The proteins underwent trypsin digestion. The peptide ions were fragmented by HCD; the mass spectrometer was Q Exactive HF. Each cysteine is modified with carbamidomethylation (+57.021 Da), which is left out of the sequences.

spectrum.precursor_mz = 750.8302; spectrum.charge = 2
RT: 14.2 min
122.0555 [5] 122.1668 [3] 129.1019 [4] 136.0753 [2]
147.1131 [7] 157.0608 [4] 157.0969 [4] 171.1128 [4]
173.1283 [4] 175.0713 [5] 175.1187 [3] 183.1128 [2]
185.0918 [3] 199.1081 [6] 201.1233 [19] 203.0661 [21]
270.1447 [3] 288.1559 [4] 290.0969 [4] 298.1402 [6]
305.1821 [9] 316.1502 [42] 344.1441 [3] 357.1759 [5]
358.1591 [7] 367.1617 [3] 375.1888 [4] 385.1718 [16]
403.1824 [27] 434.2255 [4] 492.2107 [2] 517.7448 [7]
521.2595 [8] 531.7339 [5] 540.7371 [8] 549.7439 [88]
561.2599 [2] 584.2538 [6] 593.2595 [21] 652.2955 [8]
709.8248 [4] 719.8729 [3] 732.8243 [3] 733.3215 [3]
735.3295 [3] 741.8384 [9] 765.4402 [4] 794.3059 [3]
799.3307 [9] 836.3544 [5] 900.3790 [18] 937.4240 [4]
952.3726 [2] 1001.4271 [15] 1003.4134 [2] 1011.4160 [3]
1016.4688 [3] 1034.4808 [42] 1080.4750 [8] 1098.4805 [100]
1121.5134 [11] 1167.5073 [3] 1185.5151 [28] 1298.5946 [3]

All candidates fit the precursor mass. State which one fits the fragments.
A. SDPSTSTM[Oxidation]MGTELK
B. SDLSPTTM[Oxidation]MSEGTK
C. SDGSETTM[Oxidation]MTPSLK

Answer: B (SDLSPTTM[Oxidation]MSEGTK). Count the b and y ions that match: 3 for A, 16 for B and 3 for C.

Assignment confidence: 0.95
Matched peaks:
147.1131: y1
305.1821: y3
434.2255: y4
521.2595: y5
652.2955: y6
799.3307: y7
900.3790: y8
1001.4271: y9
1098.4805: y10
549.7439: y10++
1185.5151: y11
593.2595: y11++
1298.5946: y12
203.0661: b2
316.1502: b3
403.1824: b4
129.1019: y1-H2O
735.3295: y7-CH4SO
937.4240: y9-CH4SO
492.2107: y9-H2O++
1034.4808: y10-CH4SO
1080.4750: y10-H2O
517.7448: y10-CH4SO++
540.7371: y10-H2O++
1121.5134: y11-CH4SO
1167.5073: y11-H2O
561.2599: y11-CH4SO++
584.2538: y11-H2O++
298.1402: b3-H2O
385.1718: b4-H2O
175.0713: a2
288.1559: a3
375.1888: a4
157.0969: SP-CO internal
171.1128: PT-CO internal
173.1283: LS-CO internal
183.1128: LS-H2O internal
185.0918: SP internal
199.1081: PT internal
201.1233: LS internal